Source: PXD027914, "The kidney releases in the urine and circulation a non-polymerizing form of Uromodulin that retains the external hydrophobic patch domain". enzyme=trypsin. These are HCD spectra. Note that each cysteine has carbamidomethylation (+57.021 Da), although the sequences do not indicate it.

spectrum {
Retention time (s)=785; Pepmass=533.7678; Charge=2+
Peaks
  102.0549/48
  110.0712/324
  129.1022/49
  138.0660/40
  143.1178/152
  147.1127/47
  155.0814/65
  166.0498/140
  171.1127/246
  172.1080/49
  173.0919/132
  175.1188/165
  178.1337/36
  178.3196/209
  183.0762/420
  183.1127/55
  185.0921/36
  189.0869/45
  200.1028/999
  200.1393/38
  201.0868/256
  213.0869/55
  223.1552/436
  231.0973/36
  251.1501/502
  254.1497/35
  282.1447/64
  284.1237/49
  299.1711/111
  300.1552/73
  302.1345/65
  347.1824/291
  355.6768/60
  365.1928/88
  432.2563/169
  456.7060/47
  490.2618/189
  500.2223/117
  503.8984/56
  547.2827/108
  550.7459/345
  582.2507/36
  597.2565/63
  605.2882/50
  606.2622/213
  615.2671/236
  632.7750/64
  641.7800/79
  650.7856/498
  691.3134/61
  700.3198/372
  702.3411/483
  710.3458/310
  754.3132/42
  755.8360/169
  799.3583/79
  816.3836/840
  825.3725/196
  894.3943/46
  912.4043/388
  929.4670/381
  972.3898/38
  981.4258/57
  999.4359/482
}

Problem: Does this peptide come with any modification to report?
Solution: No, nothing to report.

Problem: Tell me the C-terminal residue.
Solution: Arginine, written R.

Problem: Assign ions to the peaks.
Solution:
m/z 175.1188: y1 +R
m/z 490.2618: y4 +VTD
m/z 605.2882: y5 +D
m/z 702.3411: y6 +P
m/z 816.3836: y7 +N
m/z 929.4670: y8 +L
m/z 251.1501: b2 +HL
m/z 365.1928: b3 +N
m/z 799.3583: y7-NH3
m/z 347.1824: b3-H2O
m/z 223.1552: a2
m/z 110.0712: immonium H

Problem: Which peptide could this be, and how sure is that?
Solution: HLNPDVTDR
Confidence: 0.99

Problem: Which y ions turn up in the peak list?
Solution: y1, y4, y5, y6, y7 and y8.

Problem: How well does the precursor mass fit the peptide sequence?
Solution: m/z calculated: 533.7674. Resulting error: +0.7 ppm.

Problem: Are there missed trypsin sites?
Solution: None.

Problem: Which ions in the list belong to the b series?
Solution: b2 and b3.